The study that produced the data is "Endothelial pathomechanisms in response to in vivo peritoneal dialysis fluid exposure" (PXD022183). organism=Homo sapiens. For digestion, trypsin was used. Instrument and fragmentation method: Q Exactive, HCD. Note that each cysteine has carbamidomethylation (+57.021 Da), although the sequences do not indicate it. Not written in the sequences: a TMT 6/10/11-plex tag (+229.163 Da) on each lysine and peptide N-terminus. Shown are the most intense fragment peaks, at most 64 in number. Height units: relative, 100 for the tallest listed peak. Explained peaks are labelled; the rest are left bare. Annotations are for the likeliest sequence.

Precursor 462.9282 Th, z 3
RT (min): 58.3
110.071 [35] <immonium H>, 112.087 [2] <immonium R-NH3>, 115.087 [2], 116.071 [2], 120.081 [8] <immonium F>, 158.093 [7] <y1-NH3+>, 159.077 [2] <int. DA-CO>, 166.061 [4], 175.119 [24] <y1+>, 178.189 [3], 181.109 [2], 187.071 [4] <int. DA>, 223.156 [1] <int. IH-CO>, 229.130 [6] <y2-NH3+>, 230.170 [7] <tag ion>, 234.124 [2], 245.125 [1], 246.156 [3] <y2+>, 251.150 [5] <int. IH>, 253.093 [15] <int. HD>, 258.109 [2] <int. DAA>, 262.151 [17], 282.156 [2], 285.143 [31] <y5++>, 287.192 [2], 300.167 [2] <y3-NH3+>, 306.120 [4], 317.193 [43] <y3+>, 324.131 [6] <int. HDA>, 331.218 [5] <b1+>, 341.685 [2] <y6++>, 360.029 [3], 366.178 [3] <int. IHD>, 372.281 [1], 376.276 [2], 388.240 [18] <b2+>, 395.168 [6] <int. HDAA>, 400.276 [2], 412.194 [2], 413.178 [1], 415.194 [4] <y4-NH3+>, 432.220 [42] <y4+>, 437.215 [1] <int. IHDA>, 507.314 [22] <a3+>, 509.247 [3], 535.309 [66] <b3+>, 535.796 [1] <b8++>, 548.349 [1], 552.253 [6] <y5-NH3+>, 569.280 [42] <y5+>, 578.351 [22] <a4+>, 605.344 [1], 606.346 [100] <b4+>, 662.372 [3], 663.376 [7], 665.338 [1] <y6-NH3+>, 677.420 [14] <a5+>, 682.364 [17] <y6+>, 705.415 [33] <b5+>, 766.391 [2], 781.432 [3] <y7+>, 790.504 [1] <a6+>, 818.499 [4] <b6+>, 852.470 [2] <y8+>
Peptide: TGFAVIHDAAR, secure, 99%
Mods: only the fixed ones; Mass error: +0.7 ppm; Intensity explained: 90%; Organism: Homo sapiens; Observed mass: 1385.763 Da; Order not shown by the fragments: none